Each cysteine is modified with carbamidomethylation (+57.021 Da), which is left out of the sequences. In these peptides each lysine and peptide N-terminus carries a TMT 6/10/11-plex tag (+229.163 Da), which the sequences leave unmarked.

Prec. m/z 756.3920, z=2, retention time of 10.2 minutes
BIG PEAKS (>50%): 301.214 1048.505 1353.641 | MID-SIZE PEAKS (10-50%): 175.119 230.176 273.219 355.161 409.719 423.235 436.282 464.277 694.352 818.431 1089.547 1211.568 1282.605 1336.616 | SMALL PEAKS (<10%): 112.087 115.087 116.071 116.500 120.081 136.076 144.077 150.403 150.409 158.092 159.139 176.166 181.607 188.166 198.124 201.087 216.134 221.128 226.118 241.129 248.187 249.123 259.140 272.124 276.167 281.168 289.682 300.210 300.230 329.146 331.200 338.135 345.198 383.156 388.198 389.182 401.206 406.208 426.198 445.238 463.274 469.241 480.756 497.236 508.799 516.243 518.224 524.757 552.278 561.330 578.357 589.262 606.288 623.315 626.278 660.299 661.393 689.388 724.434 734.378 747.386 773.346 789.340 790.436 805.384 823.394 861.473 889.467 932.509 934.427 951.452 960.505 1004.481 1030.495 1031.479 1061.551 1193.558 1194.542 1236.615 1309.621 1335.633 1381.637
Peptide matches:
- AYPQEAAEFTR [high, 99%]
Elemental formula: C65[13C]4H103N16[15N]O21 | Error: +5.0 ppm | Intensity explained: 43% | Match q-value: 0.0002 | From protein: Transketolase 1 (tktA, P27302) | Protein positions: 317-327 | Organism: Escherichia coli | Neutral mass: 1510.769 Da | Order taken from the database: none
Annotated peaks:
- 175.119: y1
- 276.167: y2
- 423.235: y3
- 552.278: y4
- 623.315: y5
- 694.352: y6
- 823.394: y7
- 951.452: y8
- 1048.505: y9
- 524.757: y9++
- 1211.568: y10
- 606.288: y10++
- 689.388: b4
- 818.431: b5
- 889.467: b6
- 960.505: b7
- 1089.547: b8
- 1236.615: b9
- 158.092: y1-NH3
- 259.140: y2-NH3
- 406.208: y3-NH3
- 805.384: y7-H2O
- 934.427: y8-NH3
- 1030.495: y9-H2O
- 1031.479: y9-NH3
- 516.243: y9-NH3++
- 1193.558: y10-H2O
- 1194.542: y10-NH3
- 861.473: a6
- 932.509: a7
- 1061.551: a8
- 747.386: prec-H2O++
- 198.124: internal PQ-CO
- 201.087: internal EA
- 221.128: internal FT-CO
- 226.118: internal PQ
- 249.123: internal FT
- 272.124: internal EAA
- 329.146: internal QEA
- 355.161: internal PQE
- 389.182: internal YPQ
- 426.198: internal PQEA
- 497.236: internal PQEAA
- 518.224: internal YPQE
- 626.278: internal PQEAAE
- 112.087: imm(R-NH3)
- 120.081: imm(F)
- 136.076: imm(Y)

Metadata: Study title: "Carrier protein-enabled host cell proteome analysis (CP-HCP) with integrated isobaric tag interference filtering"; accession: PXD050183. Material from Escherichia coli was analysed. Sample details: strain: DH5-alpha; material: cell lysate digest; medium: LB broth. Enzyme: trypsin. Acquisition: HCD on Orbitrap Fusion.